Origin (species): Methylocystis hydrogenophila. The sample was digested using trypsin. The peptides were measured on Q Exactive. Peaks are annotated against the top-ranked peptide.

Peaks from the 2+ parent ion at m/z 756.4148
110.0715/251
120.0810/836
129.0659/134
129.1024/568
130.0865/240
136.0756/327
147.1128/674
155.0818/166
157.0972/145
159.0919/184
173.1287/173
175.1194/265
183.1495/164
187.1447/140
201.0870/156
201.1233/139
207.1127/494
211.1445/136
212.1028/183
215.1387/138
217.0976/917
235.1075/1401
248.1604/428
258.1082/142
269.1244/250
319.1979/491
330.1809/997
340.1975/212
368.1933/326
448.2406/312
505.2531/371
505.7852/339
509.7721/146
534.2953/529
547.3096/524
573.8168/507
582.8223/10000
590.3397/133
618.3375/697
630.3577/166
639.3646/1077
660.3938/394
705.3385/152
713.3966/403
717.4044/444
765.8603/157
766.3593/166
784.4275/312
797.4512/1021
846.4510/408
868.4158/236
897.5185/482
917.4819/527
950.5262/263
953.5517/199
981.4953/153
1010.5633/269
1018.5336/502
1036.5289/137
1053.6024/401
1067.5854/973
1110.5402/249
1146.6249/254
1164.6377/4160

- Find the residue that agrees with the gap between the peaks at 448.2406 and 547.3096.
  The gap comes to 99.0690. The residue that fits is valine (V), residue mass 99.0684.

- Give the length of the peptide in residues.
  15 residues.

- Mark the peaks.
  110.0715  Imm-H
120.0810  Imm-F
129.1024  y1-H2O+
130.0865  y1-NH3+
147.1128  y1+
155.0818  internal-PG
157.0972  internal-GV
173.1287  internal-SL-CO
183.1495  internal-LP-CO
201.0870  internal-EA
201.1233  internal-SL
207.1127  a2+
211.1445  internal-LP
212.1028  internal-PGG
217.0976  b2-H2O+
235.1075  b2+
248.1604  y2+
269.1244  internal-PGGG
319.1979  y3+
330.1809  b3-H2O+
368.1933  internal-PGGGV
448.2406  y4+
505.2531  internal-PGGGVH
505.7852  y10++
534.2953  y11++
547.3096  y5+
573.8168  y12-H2O++
582.8223  y12++
630.3577  y13-H2O++
639.3646  y13++
660.3938  y6+
797.4512  y7+
1010.5633  y10+
1067.5854  y11+
1146.6249  y12-H2O+
1164.6377  y12+

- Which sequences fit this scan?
  FSLPGGGVHIVEATK
Estimated confidence: confident

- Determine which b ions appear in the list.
  b2.

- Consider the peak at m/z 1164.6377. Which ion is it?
  At m/z 1164.6377 the ion is y12+, which denotes the last 12 residues (PGGGVHIVEATK), charge 1+.

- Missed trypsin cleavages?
  No.

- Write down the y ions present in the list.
  y1, y2, y3, y4, y5, y6, y7, y10, y11, y12 and y13.